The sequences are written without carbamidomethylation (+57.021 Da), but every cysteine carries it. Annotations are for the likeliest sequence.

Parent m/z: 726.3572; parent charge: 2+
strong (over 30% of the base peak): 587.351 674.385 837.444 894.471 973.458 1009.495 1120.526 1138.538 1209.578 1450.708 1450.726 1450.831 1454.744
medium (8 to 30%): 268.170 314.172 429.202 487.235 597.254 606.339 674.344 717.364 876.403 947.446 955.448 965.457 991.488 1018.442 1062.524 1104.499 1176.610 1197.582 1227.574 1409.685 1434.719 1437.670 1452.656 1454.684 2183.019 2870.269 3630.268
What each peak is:
| m/z | ion |
|---|---|
| 587.351 | y5+ |
| 674.385 | y6+ |
| 837.444 | y7+ |
| 894.471 | y8+ |
| 1009.495 | y9+ |
| 1138.538 | y10+ |
| 1209.578 | y11+ |
| 314.172 | b3+ |
| 991.488 | y9-H2O+ |
| 1120.526 | y10-H2O+ |
| 597.254 | b6-H2O+ |
| 429.202 | internal LAED |
Proposed peptide: ELAEDGYSGLEIR (confidence 0.99)
Mods: none | Elemental formula: C62H98N16O24 | Theoretical neutral mass: 1450.6940 Da | Precursor error: +4.0 ppm | Share of listed intensity explained: 44% | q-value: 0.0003

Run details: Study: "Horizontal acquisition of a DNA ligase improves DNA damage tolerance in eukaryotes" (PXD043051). Biological source: Adineta vaga. The sample: material: whole animal soluble protein extract. The enzyme used for digestion was trypsin. The instrument was timsTOF Pro.